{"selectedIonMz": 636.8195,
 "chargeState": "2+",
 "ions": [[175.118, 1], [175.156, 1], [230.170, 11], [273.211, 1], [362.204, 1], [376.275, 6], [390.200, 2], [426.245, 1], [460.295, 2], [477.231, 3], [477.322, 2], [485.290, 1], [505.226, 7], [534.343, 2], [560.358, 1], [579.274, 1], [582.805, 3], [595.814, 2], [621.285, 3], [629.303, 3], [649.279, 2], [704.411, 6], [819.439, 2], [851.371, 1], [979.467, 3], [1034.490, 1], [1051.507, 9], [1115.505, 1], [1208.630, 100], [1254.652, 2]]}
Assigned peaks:
376.275: y1 +K(tmt)
477.322: y2 +T
390.200: b1 +(tmt)-C(cam)
505.226: b2 +D
649.279: b4 +GS
460.295: y2-NH3
560.358: y3-CH4SO
704.411: y5-CH4SO
819.439: y6-CH4SO
362.204: a1
477.231: a2
621.285: a4
230.170: intact tag
Best match: (tmt)-C(cam)DGSM(ox)TK(tmt)
How sure: 0.90
PTMs: a TMT 6/10/11-plex tag on the N-terminus, carbamidomethylation on C1, oxidation on M5 and a TMT 6/10/11-plex tag on K7 | Elemental formula: C45[13C]8H91N11[15N]2O18S2 | Intensity explained: 26% | Cleavages seen: 5 of 6 | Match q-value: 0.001 | Species: Nematostella vectensis

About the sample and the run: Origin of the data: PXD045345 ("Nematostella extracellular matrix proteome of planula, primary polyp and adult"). The sample was taken from Nematostella vectensis. Proteins were subjected to digestion with trypsin. The mass spectrometer was Q Exactive.